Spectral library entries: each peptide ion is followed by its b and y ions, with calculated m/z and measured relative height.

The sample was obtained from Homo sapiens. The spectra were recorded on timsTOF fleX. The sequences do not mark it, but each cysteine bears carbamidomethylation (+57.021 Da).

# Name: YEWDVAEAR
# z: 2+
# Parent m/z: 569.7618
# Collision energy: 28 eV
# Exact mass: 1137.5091
# m/z|Int.|label
375.20|0.084|y3
446.24|0.331|y4
479.19|0.169|b3
545.30|0.274|y5
594.22|0.203|b4
660.33|0.182|y6
693.29|0.139|b5
764.33|0.030|b6
846.41|1.000|y7
893.37|0.095|b7
975.45|0.034|y8
$$$$

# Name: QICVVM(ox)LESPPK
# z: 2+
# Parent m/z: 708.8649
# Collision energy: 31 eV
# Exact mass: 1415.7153
# m/z|Int.|label
242.15|0.872|b2
341.22|0.143|y3
402.18|0.443|b3
428.25|0.872|y4
501.25|0.343|b4
557.29|0.514|y5
670.38|0.671|y6
747.35|0.314|b6
817.41|1.000|y7
860.44|0.343|b7
916.48|0.729|y8
1015.55|0.543|y9
1076.51|0.614|b9
1175.58|1.000|y10
$$$$

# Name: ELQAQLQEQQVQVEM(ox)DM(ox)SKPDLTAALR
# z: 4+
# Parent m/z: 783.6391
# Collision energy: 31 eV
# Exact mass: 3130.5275
# m/z|Int.|label
371.19|0.762|b3
430.28|0.288|y4
442.23|0.468|b4
492.80|0.245|y9²⁺
570.29|0.655|b5
609.83|0.597|y11²⁺
667.34|0.317|y12²⁺
683.37|0.245|b6
740.86|0.576|y13²⁺
805.38|0.748|y14²⁺
811.43|0.338|b7
854.92|0.381|y15²⁺
856.49|0.295|y8
918.95|1.000|y16²⁺
940.47|0.281|b8
968.48|0.827|y17²⁺
1032.51|0.439|y18²⁺
1068.53|0.173|b9
1196.59|0.345|b10
1295.66|0.281|b11
$$$$

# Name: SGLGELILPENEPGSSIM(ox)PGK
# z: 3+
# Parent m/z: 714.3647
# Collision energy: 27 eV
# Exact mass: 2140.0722
# m/z|Int.|label
444.21|0.130|b5
445.23|0.500|y9²⁺
557.29|0.288|b6
670.38|0.699|b7
679.82|1.000|y13²⁺
736.36|0.404|y14²⁺
783.46|0.363|b8
849.44|0.301|y16²⁺
889.44|0.343|y9
1009.56|0.144|b10
1123.60|0.301|b11
1252.64|0.151|b12
$$$$

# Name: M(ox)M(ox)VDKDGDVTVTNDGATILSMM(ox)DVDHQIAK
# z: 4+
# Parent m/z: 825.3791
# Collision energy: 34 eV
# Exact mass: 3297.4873
# m/z|Int.|label
459.29|0.377|y4
509.17|0.592|b4
512.21|0.796|b9²⁺
562.73|1.000|b10²⁺
612.27|0.551|b11²⁺
637.27|0.214|b5
645.79|0.112|y11²⁺
662.79|0.857|b12²⁺
702.34|0.571|y12²⁺
711.38|0.092|y6
719.81|0.908|b13²⁺
777.33|0.796|b14²⁺
809.40|0.684|y14²⁺
841.36|0.592|b16²⁺
873.43|0.755|y16²⁺
924.34|0.704|b8
925.47|0.326|y8
930.95|0.490|y17²⁺
987.97|0.643|y18²⁺
1023.41|0.510|b9
1038.49|0.735|y19²⁺
1088.02|0.531|y20²⁺
1124.46|0.184|b10
1138.55|0.786|y21²⁺
1223.53|0.439|b11
1403.67|0.112|y12
$$$$

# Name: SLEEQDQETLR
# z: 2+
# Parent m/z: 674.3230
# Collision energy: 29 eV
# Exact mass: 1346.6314
# m/z|Int.|label
330.17|0.301|b3
389.25|0.891|y3
459.21|0.575|b4
518.29|0.575|y4
587.27|0.671|b5
646.35|0.616|y5
702.29|0.466|b6
761.38|0.877|y6
889.44|1.000|y7
959.40|0.479|b8
1018.48|0.370|y8
1060.44|0.425|b9
1147.52|0.356|y9
1173.53|0.479|b10
$$$$

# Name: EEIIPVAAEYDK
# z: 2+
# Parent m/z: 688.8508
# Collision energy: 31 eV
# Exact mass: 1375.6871
# m/z|Int.|label
259.09|0.134|b2
372.18|0.099|b3
485.26|0.213|b4
554.25|0.089|y4
625.28|0.022|y5
696.32|0.099|y6
795.39|0.083|y7
892.44|1.000|y8
1005.53|0.202|y9
1118.61|0.097|y10
$$$$

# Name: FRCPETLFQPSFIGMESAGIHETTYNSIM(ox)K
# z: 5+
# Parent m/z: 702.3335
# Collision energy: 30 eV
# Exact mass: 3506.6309
# m/z|Int.|label
304.18|0.444|b2
436.71|0.479|y7²⁺
452.72|1.000|b7²⁺
464.21|0.085|b3
494.26|0.624|y4
526.26|0.376|b8²⁺
590.28|0.521|b9²⁺
608.31|0.393|y5
638.81|0.521|b10²⁺
676.83|0.393|y11²⁺
690.30|0.205|b5
705.34|0.282|y12²⁺
755.86|0.461|b12²⁺
771.37|0.470|y6
784.37|0.530|y14²⁺
791.35|0.205|b6
840.91|0.333|b14²⁺
848.90|0.367|y15²⁺
872.42|0.556|y7
904.43|0.222|b7
906.43|0.367|b15²⁺
914.42|0.812|y16²⁺
942.93|0.829|y17²⁺
973.47|0.171|y8
1051.50|0.496|b8
1073.00|0.308|y19²⁺
1165.05|0.427|y21²⁺
1179.56|0.273|b9
$$$$